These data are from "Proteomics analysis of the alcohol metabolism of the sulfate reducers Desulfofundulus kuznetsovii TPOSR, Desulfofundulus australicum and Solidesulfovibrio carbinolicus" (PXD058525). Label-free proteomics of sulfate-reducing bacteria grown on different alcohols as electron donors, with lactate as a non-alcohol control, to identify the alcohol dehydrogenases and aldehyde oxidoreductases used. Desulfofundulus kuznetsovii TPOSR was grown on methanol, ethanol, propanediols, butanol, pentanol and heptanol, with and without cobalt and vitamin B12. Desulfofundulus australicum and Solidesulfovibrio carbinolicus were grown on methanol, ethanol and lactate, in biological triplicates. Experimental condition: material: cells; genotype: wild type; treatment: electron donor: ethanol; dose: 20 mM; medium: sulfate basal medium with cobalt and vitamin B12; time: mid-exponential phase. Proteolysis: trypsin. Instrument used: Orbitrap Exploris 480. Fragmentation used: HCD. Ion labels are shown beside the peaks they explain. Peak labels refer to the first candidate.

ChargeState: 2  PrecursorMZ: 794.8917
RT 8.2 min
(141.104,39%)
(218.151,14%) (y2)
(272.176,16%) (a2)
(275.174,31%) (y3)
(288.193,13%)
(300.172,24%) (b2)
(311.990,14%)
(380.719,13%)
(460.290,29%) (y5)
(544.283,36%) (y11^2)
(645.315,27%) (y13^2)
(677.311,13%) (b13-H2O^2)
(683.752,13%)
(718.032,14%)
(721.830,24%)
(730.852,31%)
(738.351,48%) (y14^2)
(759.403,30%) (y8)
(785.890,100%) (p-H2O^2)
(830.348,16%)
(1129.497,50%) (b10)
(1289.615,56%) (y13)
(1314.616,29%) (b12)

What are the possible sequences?
IWSDDGRPSDGKGAK [99%]

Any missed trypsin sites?
1, on the C-terminal side of K12.

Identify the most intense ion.
m/z: 785.890 | Ion: p-H2O^2 | Description: the whole peptide after loss of water

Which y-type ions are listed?
y2, y3, y5, y8, y11, y13 and y14.